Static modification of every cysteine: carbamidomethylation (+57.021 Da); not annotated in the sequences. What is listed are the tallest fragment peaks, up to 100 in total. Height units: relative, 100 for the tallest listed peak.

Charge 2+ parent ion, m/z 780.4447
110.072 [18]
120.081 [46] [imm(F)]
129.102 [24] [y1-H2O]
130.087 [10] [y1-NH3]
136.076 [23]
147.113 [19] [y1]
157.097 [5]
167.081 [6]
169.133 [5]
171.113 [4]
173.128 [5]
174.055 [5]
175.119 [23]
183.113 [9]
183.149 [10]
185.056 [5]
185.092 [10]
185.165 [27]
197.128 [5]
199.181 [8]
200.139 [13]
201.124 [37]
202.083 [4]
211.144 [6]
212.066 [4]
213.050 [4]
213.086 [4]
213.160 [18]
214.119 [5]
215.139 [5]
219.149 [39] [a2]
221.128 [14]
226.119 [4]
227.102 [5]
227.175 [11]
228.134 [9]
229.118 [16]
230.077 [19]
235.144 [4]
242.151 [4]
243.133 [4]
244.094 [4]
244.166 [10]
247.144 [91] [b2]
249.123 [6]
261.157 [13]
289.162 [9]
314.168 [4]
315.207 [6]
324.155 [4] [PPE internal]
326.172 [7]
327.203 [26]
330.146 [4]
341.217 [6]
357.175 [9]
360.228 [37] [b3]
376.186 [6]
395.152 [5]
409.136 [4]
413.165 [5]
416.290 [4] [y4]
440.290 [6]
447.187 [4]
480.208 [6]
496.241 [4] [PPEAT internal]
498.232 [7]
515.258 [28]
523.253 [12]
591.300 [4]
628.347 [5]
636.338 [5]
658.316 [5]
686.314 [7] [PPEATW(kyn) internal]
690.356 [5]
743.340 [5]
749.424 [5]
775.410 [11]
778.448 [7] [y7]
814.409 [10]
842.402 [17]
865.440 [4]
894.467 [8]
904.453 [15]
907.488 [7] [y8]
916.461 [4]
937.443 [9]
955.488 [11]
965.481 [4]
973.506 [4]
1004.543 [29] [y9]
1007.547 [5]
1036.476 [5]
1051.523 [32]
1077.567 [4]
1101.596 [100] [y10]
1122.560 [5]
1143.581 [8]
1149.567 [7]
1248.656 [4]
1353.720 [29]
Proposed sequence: FVIVPPEATW(kyn)GVLK - 0.85
Elemental formula: C76H118N16O19
Calculated monoisotopic mass: 1558.8759 Da
Precursor error: -0.7 ppm
Backbone bonds with an ion: 8 of 13
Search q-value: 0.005
Measured neutral mass: 1558.875 Da

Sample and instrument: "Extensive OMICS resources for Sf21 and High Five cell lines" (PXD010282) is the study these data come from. Species in the dataset: Spodoptera frugiperda and Trichoplusia ni. Recorded for this sample: strain: Sf21; material: cells; extract: tryptic peptides, high pH reversed-phase prefractionated; method: MaxQuant Andromeda peak list, HCD FTMS. Proteins were subjected to digestion with trypsin. Multiply charged fragments may be listed at their singly charged m/z, since the data were charge-deconvoluted.